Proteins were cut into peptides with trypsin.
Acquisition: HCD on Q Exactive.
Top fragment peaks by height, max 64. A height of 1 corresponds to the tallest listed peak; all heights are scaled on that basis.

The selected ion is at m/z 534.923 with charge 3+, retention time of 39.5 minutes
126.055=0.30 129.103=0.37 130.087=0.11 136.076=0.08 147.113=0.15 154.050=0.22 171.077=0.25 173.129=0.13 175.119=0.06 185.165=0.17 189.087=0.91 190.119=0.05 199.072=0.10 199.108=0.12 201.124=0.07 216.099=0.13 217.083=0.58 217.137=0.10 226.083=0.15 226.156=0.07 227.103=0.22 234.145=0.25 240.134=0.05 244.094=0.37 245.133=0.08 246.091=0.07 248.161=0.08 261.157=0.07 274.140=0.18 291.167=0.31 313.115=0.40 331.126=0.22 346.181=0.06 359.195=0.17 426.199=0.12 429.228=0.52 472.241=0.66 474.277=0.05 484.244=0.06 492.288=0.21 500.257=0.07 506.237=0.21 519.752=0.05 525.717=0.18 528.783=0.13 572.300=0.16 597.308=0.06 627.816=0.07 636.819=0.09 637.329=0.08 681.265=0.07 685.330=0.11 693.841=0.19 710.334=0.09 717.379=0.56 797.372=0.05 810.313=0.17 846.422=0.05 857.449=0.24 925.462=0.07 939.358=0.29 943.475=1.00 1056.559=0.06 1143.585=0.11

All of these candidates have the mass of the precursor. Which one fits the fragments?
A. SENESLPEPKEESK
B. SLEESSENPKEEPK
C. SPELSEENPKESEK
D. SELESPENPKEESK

A
Series b and y, matched ions: 15 for A, 2 for B, 3 for C and 6 for D.

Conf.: 99%
Explained peaks: y1 147.11 | y2 234.15 | y6 717.38 | y6^2 359.20 | y7 846.42 | y8 943.48 | y8^2 472.24 | y9 1056.56 | y9^2 528.78 | y10 1143.59 | y10^2 572.30 | y11^2 636.82 | y12^2 693.84 | b2 217.08 | b3 331.13 | y1-H2O 129.10 | y1-NH3 130.09 | y8-H2O 925.46 | y11-H2O^2 627.82 | y12-NH3^2 685.33 | b2-H2O 199.07 | b3-H2O 313.12 | a2 189.09 | internal SL-CO 173.13 | internal PE-CO 199.11 | internal SL 201.12 | internal EN-CO 216.10 | internal EN-H2O 226.08 | internal PK 226.16 | internal PE 227.10 | internal EN 244.09 | internal EPKE 484.24 | internal PEPKEE 710.33